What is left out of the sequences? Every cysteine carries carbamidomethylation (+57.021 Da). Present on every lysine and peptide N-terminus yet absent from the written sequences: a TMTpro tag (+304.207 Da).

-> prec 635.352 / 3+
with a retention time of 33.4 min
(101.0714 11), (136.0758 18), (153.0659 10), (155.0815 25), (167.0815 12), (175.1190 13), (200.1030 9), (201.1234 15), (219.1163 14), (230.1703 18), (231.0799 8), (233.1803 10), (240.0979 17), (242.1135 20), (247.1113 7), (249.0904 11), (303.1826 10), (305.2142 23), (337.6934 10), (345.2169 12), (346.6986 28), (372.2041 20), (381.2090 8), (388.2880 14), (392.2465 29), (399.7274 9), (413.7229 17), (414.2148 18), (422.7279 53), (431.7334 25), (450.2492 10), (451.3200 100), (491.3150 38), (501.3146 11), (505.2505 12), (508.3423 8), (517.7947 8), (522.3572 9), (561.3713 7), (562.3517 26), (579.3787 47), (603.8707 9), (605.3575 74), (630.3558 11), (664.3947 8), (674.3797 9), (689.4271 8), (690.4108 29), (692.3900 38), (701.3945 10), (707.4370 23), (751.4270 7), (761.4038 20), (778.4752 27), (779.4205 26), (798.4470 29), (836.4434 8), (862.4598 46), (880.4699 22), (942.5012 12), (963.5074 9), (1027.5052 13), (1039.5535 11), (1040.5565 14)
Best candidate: SVNSSTM(ox)VAQQK
Probability: 0.99
Other candidates: none found
Mods: oxidation on M7 | Share of listed intensity explained: 54% | Precursor neutral mass: 1903.034 Da | Stretches of unproven order: none
Matched peaks: 101.07 = imm Q, 200.10 = int AQ, 219.12 = int M(ox)V-CO, 231.08 = int TM(ox)-H2O, 247.11 = int M(ox)V, 249.09 = int TM(ox), 305.21 = tag ion, 392.25 = b1, 451.32 = y1, 491.32 = b2, 561.37 = y2-H2O, 562.35 = y2-NH3, 579.38 = y2, 605.36 = b3, 664.39 = a4, 674.38 = b4-H2O, 689.43 = y3-H2O, 690.41 = y3-NH3, 692.39 = b4, 707.44 = y3, 751.43 = a5, 778.48 = y4, 779.42 = b5, 862.46 = b6-H2O, 880.47 = b6, 963.51 = b7-CH4SO, 1027.51 = b7

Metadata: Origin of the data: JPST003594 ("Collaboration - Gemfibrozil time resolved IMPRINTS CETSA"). The sample material stems from Homo sapiens. The sample: strain: PC3; fraction: 12. Enzyme used for proteolysis: trypsin. Instrument used: Q Exactive. Fragmentation used: HCD.